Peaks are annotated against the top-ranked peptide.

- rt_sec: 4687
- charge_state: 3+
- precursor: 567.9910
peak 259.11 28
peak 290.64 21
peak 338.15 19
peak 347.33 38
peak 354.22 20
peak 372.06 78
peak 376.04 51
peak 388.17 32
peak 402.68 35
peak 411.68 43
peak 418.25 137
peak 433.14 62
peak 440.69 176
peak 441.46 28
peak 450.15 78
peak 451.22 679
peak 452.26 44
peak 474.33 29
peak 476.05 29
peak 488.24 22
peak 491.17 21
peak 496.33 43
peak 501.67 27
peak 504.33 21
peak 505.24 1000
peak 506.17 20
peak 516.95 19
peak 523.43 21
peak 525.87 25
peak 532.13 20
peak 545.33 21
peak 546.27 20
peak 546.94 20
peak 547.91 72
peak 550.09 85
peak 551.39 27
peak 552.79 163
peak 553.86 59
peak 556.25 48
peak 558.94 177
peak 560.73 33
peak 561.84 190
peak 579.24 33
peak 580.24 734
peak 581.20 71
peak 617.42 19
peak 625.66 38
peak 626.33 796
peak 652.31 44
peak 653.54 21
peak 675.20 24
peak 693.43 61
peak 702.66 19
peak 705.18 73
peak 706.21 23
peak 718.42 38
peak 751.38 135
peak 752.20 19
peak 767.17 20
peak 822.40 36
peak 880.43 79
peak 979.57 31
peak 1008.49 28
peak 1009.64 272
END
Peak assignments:
y1 +K[TMTpro]: 451.22
y2 +E: 580.24
y3 +L: 693.43
y4 +E: 822.40
y4^2: 411.68
y6^2 +VE: 525.87
b1 +[TMTpro]-I: 418.25
b3 +SM[Oxidation]: 652.31
b4 +V: 751.38
b5 +E: 880.43
b5^2: 440.69
b6 +E: 1009.64
b7^2 +L: 561.84
b8^2 +E: 626.33
b7-H2O^2: 552.79
b2 or b6^2: 505.24
y1 iso1: 452.26
y2 iso1: 581.20
b4 iso1: 752.20
Putative peptide: [TMTpro]-ISM[Oxidation]VEELEK[TMTpro]
Assignment confidence: very high
PTMs: a TMTpro tag on the N-terminus, oxidation on M3 and a TMTpro tag on K9
Elemental formula: C62[13C]14H130N12[15N]4O24S
Monoisotopic mass: 1700.9516 Da
Mass error: -0.2 ppm
Matched intensity: 74%
Backbone bonds with an ion: 7 of 8
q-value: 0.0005
Protein: Lysine--tRNA ligase (Kars1, Q99MN1)
Precursor neutral mass: 1700.951 Da

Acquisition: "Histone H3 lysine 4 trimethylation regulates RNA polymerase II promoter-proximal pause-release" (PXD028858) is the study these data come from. In terms of species, the sample is from Mus musculus. Sample details: strain: E14 embryonic stem cells, DPY30-mAID; material: cells; extract: immunoprecipitate; mixed conditions: vehicle (DMSO) 0 h and auxin 8 h; anti-RNA polymerase II and IgG control pull-downs. Enzymatic digestion was performed using trypsin. Fragmentation by CID; spectra measured on Orbitrap Fusion Lumos. Fragments were measured at unit resolution, so match them within 0.5 m/z.